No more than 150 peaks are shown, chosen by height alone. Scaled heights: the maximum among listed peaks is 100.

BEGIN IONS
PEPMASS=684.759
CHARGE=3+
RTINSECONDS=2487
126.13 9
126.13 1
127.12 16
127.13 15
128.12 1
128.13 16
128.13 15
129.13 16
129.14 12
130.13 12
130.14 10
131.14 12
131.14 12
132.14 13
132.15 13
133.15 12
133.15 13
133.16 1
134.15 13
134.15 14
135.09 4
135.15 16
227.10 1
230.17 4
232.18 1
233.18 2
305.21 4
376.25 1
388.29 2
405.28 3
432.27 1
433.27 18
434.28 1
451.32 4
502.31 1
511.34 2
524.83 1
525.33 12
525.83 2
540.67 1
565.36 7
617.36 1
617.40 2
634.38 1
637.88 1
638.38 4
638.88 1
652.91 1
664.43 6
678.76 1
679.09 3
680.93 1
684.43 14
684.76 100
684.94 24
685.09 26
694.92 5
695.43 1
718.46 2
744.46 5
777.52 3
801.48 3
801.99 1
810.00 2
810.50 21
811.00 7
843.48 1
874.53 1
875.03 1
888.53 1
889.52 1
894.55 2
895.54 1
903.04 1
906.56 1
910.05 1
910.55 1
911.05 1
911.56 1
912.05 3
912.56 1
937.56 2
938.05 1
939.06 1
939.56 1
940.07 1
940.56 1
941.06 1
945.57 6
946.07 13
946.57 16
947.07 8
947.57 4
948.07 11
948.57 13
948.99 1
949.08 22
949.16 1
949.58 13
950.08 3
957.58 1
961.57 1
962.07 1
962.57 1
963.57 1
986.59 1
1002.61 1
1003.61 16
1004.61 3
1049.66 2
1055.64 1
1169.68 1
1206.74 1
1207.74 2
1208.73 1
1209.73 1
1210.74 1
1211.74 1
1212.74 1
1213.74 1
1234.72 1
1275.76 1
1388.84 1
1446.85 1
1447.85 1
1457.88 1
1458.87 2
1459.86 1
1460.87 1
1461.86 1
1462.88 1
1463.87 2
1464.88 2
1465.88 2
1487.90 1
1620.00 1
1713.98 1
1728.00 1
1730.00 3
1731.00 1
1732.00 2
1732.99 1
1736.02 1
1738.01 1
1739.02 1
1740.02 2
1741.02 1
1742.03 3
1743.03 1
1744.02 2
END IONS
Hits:
1) (tmtpro)-QPSK(tmtpro)PEIVNK(tmtpro), firm, 99%
Formula: C74[13C]21H161N17[15N]6O25
Share of listed intensity explained: 68%
Organism: Mus musculus
Fragment annotation: 684.76 -> parent+++ | 685.09 -> parent+++ isotope | 810.50 -> y9++ | 433.27 -> b1 | 128.13 -> reporter | 1003.61 -> y6 | 129.13 -> reporter | 135.15 -> reporter | 127.12 -> reporter | 127.13 -> reporter | 128.13 -> reporter | 134.15 -> reporter | 134.15 -> reporter | 133.15 -> reporter | 132.14 -> reporter | 132.15 -> reporter | 129.14 -> reporter | 130.13 -> reporter | 131.14 -> reporter | 525.33 -> b4++ | 131.14 -> reporter | 133.15 -> reporter | 130.14 -> reporter | 126.13 -> reporter | 811.00 -> y9++ isotope | 565.36 -> y2 | 664.43 -> y3 | 694.92 -> b7++ | 744.46 -> b8++ | 451.32 -> y1 | 305.21 -> cleaved tag | 638.38 -> b6++ | 1004.61 -> y6 isotope | 679.09 -> parent-NH3+++ | 777.52 -> y4 | 801.48 -> b9++ | 405.28 -> a1 | 718.46 -> y7++ | 525.83 -> b4++ isotope | 617.40 -> PSK(tmtpro) internal | 1049.66 -> b4 | 678.76 -> parent-H2O+++ | 801.99 -> b9++ isotope | 695.43 -> b7++ isotope | 638.88 -> b6++ isotope | 617.36 -> b3 | 128.12 -> reporter | 227.10 -> PE internal | 1388.84 -> b7 | 906.56 -> y5 | 133.16 -> reporter | 540.67 -> y9+++ | 1620.00 -> y9 | 1275.76 -> b6 | 986.59 -> y6-NH3 | 502.31 -> y6++ | 126.13 -> reporter | 1487.90 -> b8 | 434.28 -> b1 isotope

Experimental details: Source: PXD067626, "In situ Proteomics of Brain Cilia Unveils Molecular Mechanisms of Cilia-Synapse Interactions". The sample originates from Mus musculus. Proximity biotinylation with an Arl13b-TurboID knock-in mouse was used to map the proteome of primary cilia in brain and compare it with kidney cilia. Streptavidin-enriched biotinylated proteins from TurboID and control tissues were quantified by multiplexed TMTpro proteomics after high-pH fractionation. Experimental condition: extract: streptavidin-enriched biotinylated proteins; fraction: fraction 8. Cleaved with trypsin. Fragmentation was done with HCD.